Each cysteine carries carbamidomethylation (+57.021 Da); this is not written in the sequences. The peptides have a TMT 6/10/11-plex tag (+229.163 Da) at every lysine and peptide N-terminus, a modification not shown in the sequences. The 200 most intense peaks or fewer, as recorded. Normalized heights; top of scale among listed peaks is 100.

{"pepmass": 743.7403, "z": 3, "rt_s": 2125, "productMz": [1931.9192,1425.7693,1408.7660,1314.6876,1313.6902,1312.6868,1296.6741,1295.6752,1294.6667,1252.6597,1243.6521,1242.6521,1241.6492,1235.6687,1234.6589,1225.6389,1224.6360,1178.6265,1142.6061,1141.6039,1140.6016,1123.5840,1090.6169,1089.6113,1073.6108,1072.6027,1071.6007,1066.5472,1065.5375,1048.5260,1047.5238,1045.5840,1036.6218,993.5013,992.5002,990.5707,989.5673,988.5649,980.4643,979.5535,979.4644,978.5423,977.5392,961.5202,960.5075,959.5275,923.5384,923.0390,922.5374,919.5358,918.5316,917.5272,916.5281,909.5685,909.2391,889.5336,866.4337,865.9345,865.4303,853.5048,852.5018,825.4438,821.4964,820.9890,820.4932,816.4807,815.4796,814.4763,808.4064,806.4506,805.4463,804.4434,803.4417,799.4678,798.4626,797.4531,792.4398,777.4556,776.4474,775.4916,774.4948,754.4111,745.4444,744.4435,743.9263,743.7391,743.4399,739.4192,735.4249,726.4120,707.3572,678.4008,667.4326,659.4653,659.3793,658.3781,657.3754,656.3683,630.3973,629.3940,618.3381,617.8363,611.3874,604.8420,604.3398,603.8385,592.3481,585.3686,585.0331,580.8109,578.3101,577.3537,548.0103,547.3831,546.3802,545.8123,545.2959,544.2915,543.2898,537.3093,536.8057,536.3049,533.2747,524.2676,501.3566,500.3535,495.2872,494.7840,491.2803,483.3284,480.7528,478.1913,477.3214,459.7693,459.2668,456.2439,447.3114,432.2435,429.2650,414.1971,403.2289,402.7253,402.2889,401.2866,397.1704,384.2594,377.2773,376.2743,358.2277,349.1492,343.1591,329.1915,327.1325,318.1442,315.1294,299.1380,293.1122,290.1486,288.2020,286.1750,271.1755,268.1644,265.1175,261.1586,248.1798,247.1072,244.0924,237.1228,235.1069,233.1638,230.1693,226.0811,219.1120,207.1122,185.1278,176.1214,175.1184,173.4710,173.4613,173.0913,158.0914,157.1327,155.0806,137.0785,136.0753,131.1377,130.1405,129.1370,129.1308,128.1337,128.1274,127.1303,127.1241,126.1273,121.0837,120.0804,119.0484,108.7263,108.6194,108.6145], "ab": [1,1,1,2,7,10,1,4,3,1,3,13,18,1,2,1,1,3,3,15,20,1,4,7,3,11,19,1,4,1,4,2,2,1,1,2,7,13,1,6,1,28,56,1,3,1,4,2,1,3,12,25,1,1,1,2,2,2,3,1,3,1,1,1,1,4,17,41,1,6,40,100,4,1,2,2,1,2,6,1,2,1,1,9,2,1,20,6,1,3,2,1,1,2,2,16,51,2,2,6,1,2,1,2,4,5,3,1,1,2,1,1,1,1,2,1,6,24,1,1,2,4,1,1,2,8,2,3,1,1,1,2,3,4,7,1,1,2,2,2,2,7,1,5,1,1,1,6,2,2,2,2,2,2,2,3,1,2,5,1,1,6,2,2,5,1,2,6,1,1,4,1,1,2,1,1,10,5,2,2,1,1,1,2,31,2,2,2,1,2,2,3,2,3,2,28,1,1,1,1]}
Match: QADLFLATYYANEVLLR
Estimated probability: 0.99
Backbone bonds with an ion: 15 of 16
Organism: Chaetomium thermophilum
Matched peaks: 175.1184 -> y(1), 288.2020 -> y(2), 401.2866 -> y(3), 500.3535 -> y(4), 629.3940 -> y(5), 814.4763 -> y(7), 977.5392 -> y(8), 1140.6016 -> y(9), 1241.6492 -> y(10), 1312.6868 -> y(11), 1425.7693 -> y(12), 358.2277 -> b(1), 429.2650 -> b(2), 544.2915 -> b(3), 657.3754 -> b(4), 804.4434 -> b(5), 917.5272 -> b(6), 988.5649 -> b(7), 1089.6113 -> b(8), 158.0914 -> y(1)-17, 271.1755 -> y(2)-17, 384.2594 -> y(3)-17, 483.3284 -> y(4)-17, 611.3874 -> y(5)-18, 726.4120 -> y(6)-17, 797.4531 -> y(7)-17, 959.5275 -> y(8)-18, 960.5075 -> y(8)-17, 1123.5840 -> y(9)-17, 1294.6667 -> y(11)-18, 1071.6007 -> b(8)-18, 1234.6589 -> b(9)-18, 776.4474 -> a(5), 889.5336 -> a(6), 743.7391 -> prec^3+, 155.0806 -> int. AT-18, 157.1327 -> int. LA-28, 173.0913 -> int. AT, 185.1278 -> int. LA, 207.1122 -> int. YA-28, 226.0811 -> int. NE-18, 233.1638 -> int. LF-28, 235.1069 -> int. YA, 237.1228 -> int. TY-28, 244.0924 -> int. NE, 247.1072 -> int. TY-18, 261.1586 -> int. LF, 265.1175 -> int. TY, 268.1644 -> int. LAT-18, 286.1750 -> int. LAT, 299.1380 -> int. YY-28, 315.1294 -> int. ANE, 327.1325 -> int. YY, 343.1591 -> int. NEV, 349.1492 -> int. YAN, 414.1971 -> int. ANEV, 456.2439 -> int. NEVL, 478.1913 -> int. YANE, 120.0804 -> immonium F, 136.0753 -> immonium Y, 230.1693 -> whole tag, 126.1273 -> tag reporter, 127.1241 -> tag reporter, 127.1303 -> tag reporter, 128.1274 -> tag reporter, 128.1337 -> tag reporter, 129.1308 -> tag reporter, 129.1370 -> tag reporter, 130.1405 -> tag reporter, 131.1377 -> tag reporter, 121.0837 -> immonium F isotope, 137.0785 -> immonium Y isotope, 176.1214 -> y(1) isotope, 402.2889 -> y(3) isotope, 501.3566 -> y(4) isotope, 545.2959 -> b(3) isotope, 630.3973 -> y(5) isotope, 658.3781 -> b(4) isotope, 659.3793 -> b(4) 2nd isotope, 777.4556 -> a(5) isotope, 798.4626 -> y(7)-17 isotope, 799.4678 -> y(7)-17 2nd isotope, 805.4463 -> b(5) isotope, 806.4506 -> b(5) 2nd isotope, 815.4796 -> y(7) isotope, 816.4807 -> y(7) 2nd isotope, 918.5316 -> b(6) isotope, 919.5358 -> b(6) 2nd isotope, 978.5423 -> y(8) isotope, 979.5535 -> y(8) 2nd isotope, 989.5673 -> b(7) isotope, 990.5707 -> b(7) 2nd isotope, 1072.6027 -> b(8)-18 isotope, 1073.6108 -> b(8)-18 2nd isotope, 1090.6169 -> b(8) isotope, 1141.6039 -> y(9) isotope, 1142.6061 -> y(9) 2nd isotope, 1235.6687 -> b(9)-18 isotope, 1242.6521 -> y(10) isotope, 1243.6521 -> y(10) 2nd isotope, 1295.6752 -> y(11)-18 isotope, 1296.6741 -> y(11)-18 2nd isotope, 1313.6902 -> y(11) isotope, 1314.6876 -> y(11) 2nd isotope

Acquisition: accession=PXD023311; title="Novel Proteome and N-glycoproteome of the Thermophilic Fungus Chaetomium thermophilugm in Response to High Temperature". The specimen is from Thermochaetoides thermophila. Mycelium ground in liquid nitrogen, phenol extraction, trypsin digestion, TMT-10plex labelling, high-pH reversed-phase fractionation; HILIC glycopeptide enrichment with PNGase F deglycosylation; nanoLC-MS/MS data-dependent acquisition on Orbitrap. Sample details: strain: CGMCC 3.17990; material: mycelium; medium: CCM medium; time: 3 days growth; temperature: 30, 50 and 55 °C mixed in one TMT set; fraction: 15. The proteins underwent trypsin digestion. MS instrument: Q Exactive Plus | fragmentation: HCD.